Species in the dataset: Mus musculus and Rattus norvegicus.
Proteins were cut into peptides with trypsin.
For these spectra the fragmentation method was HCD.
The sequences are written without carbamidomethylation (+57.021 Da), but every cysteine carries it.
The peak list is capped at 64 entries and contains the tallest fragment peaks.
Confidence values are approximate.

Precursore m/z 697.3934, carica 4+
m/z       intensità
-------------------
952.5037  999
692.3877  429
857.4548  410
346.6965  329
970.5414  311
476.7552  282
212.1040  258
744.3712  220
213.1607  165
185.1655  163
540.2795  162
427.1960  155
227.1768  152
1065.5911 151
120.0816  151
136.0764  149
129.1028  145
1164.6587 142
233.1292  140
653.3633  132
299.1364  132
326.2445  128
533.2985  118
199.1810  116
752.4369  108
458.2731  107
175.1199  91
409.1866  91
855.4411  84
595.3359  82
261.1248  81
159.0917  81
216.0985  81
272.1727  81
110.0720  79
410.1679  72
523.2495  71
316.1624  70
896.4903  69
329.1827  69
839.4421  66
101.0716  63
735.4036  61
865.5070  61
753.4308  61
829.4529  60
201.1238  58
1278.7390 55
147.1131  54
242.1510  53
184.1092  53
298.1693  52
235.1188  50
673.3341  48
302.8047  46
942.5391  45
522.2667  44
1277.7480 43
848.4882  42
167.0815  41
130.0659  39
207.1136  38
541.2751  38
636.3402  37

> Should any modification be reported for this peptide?
No modification to report.

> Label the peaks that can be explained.
175.1199 (y1 +R) | 272.1727 (y2 +P) | 458.2731 (y4 +SV) | 595.3359 (y5 +H) | 298.1693 (y5^2+) | 692.3877 (y6 +P) | 346.6965 (y6^2+) | 952.5037 (y8 +PY) | 476.7552 (y8^2+) | 1065.5911 (y9 +I) | 533.2985 (y9^2+) | 1164.6587 (y10 +V) | 1277.7480 (y11 +I) | 673.3341 (b5) | 744.3712 (b6 +A) | 857.4548 (b7 +I) | 970.5414 (b8 +I) | 120.0816 (b2-18^2+) | 839.4421 (b7-18) | 942.5391 (a8) | 184.1092 (internal PN-28) | 185.1655 (internal IV-28) | 199.1810 (internal II-28) | 212.1040 (internal PN) | 213.1607 (internal IV) | 216.0985 (internal SQ) | 227.1768 (internal II) | 233.1292 (internal PY-28) | 235.1188 (internal PH) | 242.1510 (internal QL) | 261.1248 (internal PY) | 299.1364 (internal PNS) | 326.2445 (internal LIV) | 329.1827 (internal SQL) | 427.1960 (internal PNSQ) | 540.2795 (internal PNSQL) | 653.3633 (internal PNSQLI) | 101.0716 (immonium Q) | 110.0720 (immonium H) | 136.0764 (immonium Y) | 159.0917 (immonium W)

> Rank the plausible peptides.
#1 KQEWTAIIPNSQLIVIPYPHSVPR (confidence 0.99)

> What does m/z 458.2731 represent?
Assignment for m/z 458.2731: y4, i.e. the last 4 residues (SVPR), charge 1+.

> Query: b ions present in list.
b5, b6, b7 and b8.

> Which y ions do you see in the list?
y1, y2, y4, y5, y6, y8, y9, y10 and y11.